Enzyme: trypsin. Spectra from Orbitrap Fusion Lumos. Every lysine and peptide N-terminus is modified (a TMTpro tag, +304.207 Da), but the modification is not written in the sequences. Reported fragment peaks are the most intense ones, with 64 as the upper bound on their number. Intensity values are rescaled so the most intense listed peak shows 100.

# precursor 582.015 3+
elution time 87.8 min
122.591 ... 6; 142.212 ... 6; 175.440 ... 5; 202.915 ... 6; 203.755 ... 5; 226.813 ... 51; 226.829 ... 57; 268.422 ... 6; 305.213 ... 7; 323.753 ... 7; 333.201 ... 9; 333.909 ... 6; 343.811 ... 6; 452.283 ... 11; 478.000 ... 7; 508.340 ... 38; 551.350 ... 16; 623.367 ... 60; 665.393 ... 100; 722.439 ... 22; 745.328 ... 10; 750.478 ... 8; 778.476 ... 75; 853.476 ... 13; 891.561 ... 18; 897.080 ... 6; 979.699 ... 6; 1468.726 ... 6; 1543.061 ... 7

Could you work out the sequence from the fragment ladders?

The precursor ion (m/z 582.015, charge 3+) has a neutral mass of 1743.023 Da.

y ladder, read from the C-terminal end, beginning with water plus a proton (19.018):
y2 508.340: +489.322 = tentatively G + K(+304.21), order unknown
y3 623.367: +115.027 = D
y4 722.439: +99.072 = V
y5 853.476: +131.037 = M
MH+ - last y ion: 890.55 = unidentified residues

b series, N-terminal end first, starting from the mass of a proton (1.007):
b1 452.283: +451.276 = F with the terminal +304.21
b2 551.350: +99.067 = V
b3 665.393: +114.043 = N
b4 778.476: +113.083 = L/I
b5 891.561: +113.085 = L/I

Result: FVNLLMVD(489.322 Da), incomplete where a mass is shown. L is written for L/I.

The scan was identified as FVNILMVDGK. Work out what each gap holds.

GK(tmtpro) accounts for the 489.322 gap (calc. 489.324).
Total: 1743.025 Da calculated, 1743.023 Da from the precursor.

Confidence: high
Labelled peaks: tag ion (305.21); b1 (452.28); y2 (508.34); b2 (551.35); y3 (623.37); b3 (665.39); y4 (722.44); a4 (750.48); b4 (778.48); y5 (853.48); b5 (891.56)